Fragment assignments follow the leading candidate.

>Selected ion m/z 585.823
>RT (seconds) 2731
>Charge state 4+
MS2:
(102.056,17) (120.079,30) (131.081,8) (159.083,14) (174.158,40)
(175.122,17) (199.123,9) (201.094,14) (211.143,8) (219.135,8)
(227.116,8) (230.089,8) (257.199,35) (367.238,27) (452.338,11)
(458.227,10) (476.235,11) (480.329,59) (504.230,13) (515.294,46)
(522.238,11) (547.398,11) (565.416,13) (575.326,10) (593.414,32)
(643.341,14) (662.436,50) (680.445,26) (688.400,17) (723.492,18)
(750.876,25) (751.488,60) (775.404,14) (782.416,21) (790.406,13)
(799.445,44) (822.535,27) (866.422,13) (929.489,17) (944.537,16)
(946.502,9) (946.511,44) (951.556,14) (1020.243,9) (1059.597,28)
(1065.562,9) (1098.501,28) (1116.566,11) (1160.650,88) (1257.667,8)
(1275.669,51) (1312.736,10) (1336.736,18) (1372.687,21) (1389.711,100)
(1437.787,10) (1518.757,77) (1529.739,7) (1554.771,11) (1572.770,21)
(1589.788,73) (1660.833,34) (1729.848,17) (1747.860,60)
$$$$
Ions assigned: 799.445: y6, 946.511: y7, 1059.597: y8, 1160.650: y9, 1275.669: y10, 1389.711: y11, 1518.757: y12, 1589.788: y13, 1660.833: y14, 1747.860: y15, 480.329: b4, 593.414: b5, 680.445: b6, 751.488: b7, 951.556: b9, 782.416: y6-NH3, 929.489: y7-NH3, 1257.667: y10-H2O, 1372.687: y11-NH3, 750.876: y12-H2O^2, 1572.770: y13-NH3, 1729.848: y15-H2O, 662.436: b6-H2O, 452.338: a4, 565.416: a5, 723.492: a7, 211.143: int PL, 102.056: immonium E, 120.079: immonium F
Candidate: RPLLISAAENDTIFPEELRR
Est. probability: 99%
Modifications: none; Calculated monoisotopic mass: 2339.2597 Da; Matched intensity: 67%; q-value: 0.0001; Measured neutral mass: 2339.263 Da

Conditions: Protein digestion was performed with trypsin.